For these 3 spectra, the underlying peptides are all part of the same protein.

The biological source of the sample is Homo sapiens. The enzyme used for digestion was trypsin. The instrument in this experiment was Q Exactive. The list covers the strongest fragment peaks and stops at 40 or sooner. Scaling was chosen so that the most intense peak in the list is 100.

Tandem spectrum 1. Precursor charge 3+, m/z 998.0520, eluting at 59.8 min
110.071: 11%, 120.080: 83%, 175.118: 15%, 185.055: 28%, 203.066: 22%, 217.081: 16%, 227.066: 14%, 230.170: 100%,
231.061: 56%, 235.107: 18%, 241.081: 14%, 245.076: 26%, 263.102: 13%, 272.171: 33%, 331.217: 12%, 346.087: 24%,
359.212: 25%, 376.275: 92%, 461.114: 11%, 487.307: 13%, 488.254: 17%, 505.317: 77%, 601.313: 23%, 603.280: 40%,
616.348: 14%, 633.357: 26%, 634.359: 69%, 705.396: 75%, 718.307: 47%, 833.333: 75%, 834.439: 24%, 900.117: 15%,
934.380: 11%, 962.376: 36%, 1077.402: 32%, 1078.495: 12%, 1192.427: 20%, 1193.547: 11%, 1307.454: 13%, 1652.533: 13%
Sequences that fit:
* (tmt)-EEDDDEDDDDDDFDDEEAEEK(tmt)	almost certain
Peaks accounted for: 120.08 (F immonium), 203.07 (DD-CO internal), 217.08 (ED-CO internal), 227.07 (ED-H2O internal), 230.17 (tag ion), 231.06 (DD internal), 235.11 (DF-CO internal), 245.08 (ED internal), 263.10 (DF internal), 331.22 (a1), 346.09 (DDD internal), 359.21 (b1), 376.28 (y1), 461.11 (DDDD internal), 487.31 (y2-H2O), 488.25 (b2), 505.32 (y2), 603.28 (b3), 616.35 (y3-H2O), 634.36 (y3), 705.40 (y4), 718.31 (b4), 833.33 (b5), 834.44 (y5), 934.38 (a6), 962.38 (b6), 1077.40 (b7), 1192.43 (b8), 1307.45 (b9), 1652.53 (b12)

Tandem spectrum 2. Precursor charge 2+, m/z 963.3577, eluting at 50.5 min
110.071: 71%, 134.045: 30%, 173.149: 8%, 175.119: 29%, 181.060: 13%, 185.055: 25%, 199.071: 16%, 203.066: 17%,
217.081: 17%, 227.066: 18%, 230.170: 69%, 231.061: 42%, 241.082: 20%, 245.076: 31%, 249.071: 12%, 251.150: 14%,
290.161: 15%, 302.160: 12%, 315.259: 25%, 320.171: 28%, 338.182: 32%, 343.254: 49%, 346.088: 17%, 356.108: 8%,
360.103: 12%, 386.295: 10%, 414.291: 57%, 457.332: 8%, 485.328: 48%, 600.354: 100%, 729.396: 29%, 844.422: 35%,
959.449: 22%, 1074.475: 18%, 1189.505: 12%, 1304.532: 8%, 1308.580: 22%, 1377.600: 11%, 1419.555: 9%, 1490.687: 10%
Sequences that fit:
* (tmt)-LAADEDDDDDDEEDD	almost certain
Peaks accounted for: 134.05 (y1), 217.08 (DE-CO internal), 227.07 (DE-H2O internal), 230.17 (tag ion), 231.06 (y2-H2O), 245.08 (DE internal), 249.07 (y2), 315.26 (a1), 343.25 (b1), 346.09 (DDD internal), 360.10 (y3-H2O), 386.30 (a2), 414.29 (b2), 457.33 (a3), 485.33 (b3), 600.35 (b4), 729.40 (b5), 844.42 (b6), 959.45 (b7), 1074.48 (b8), 1189.51 (b9), 1304.53 (b10), 1419.56 (b11)

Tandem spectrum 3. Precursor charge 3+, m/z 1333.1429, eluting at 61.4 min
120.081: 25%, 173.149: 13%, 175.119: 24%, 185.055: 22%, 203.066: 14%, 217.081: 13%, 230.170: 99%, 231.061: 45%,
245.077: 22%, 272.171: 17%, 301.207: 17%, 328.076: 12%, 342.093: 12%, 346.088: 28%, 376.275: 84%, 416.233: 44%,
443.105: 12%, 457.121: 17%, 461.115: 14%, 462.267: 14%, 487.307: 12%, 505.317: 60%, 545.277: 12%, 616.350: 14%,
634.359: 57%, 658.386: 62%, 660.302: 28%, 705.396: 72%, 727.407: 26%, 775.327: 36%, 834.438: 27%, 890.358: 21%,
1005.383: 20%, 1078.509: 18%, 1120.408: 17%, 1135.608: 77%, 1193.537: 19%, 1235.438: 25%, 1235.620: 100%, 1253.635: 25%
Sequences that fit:
* (tmt)-ADEDDDDDDEEDDDEDDDDDDFDDEEAEEK(tmt)	almost certain
Peaks accounted for: 120.08 (F immonium), 203.07 (DD-CO internal), 217.08 (DE-CO internal), 230.17 (tag ion), 231.06 (DD internal), 245.08 (DE internal), 301.21 (b1), 346.09 (DDD internal), 376.28 (y1), 416.23 (b2), 461.12 (DDDD internal), 487.31 (y2-H2O), 505.32 (y2), 545.28 (b3), 616.35 (y3-H2O), 634.36 (y3), 660.30 (b4), 705.40 (y4), 775.33 (b5), 834.44 (y5), 890.36 (b6), 1005.38 (b7), 1078.51 (y7), 1120.41 (b8), 1193.54 (y8), 1235.44 (b9)

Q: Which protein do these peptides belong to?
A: Nucleophosmin (NPM1, P06748).

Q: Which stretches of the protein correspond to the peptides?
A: LAADEDDDDDDEEDD (158-172), ADEDDDDDDEEDDDEDDDDDDFDDEEAEEK (160-189), EEDDDEDDDDDDFDDEEAEEK (169-189).

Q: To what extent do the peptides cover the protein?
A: Residues covered: 32; residues in the protein: 294; coverage: 11%.